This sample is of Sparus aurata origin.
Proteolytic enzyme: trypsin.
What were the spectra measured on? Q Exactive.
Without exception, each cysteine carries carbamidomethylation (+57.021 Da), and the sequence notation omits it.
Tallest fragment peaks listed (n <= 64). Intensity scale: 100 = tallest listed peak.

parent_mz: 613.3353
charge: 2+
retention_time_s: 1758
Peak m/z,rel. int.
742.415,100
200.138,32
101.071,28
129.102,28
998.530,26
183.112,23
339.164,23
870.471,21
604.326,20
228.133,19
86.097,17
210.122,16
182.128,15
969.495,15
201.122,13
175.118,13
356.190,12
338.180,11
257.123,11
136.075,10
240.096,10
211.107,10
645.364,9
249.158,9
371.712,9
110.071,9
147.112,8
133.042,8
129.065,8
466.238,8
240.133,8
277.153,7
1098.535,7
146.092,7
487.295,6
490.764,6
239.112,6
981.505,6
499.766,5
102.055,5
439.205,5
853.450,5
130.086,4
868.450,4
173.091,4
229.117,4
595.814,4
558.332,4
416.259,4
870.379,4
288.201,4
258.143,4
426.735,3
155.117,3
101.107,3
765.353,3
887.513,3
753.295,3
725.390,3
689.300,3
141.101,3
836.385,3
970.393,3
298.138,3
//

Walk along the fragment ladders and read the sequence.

Precursor (2+) at m/z 613.3353: neutral mass 1224.656 Da.

For the y series, read from the C-terminus and start from water plus a proton (19.018):
y1 175.118: +156.100 = R
y2 288.201: +113.083 = L/I
y3 416.259: +128.058 = Q
y4 487.295: +71.036 = A
y5 558.332: +71.037 = A
y6 645.364: +87.032 = S
y7 742.415: +97.051 = P
y8 870.471: +128.056 = Q
y9 998.530: +128.059 = Q
Gap between the last y ion and the whole peptide (MH+): 227.13 = a gap that fits A + R, or L/I + N, or Q + V (order open)

Starting from a proton (1.007), the b series reads from the N-terminus:
b2 228.133: +227.126 = a gap that fits A + R, or L/I + N, or Q + V (order open)
b3 356.190: +128.057 = Q

The steps fix {227.126}QQPSAAQLR, where a mass stands for residues that they leave open. L = Leu or Ile.

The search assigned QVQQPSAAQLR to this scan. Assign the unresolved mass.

227.126 Da is QV, whose residues add up to 227.127.
Total: 1224.657 Da calculated, 1224.656 Da from the precursor.

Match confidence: 99%
Labelled peaks: {"imm(L/I)": 86.10, "a1+": 101.07, "y1+": 175.12, "a2+": 200.14, "b2-H2O+": 210.12, "b2-NH3+": 211.11, "b2+": 228.13, "QQ internal": 257.12, "y2+": 288.20, "b3-H2O+": 338.18, "b3-NH3+": 339.16, "b3+": 356.19, "y7++": 371.71, "y3+": 416.26, "y8-H2O++": 426.74, "b4-H2O+": 466.24, "y4+": 487.30, "y9-H2O++": 490.76, "y9++": 499.77, "y5+": 558.33, "precursor-H2O++": 604.33, "y6+": 645.36, "y7-NH3+": 725.39, "y7+": 742.42, "y8-NH3+": 853.45, "y8+": 870.47, "y9-NH3+": 981.51, "y9+": 998.53}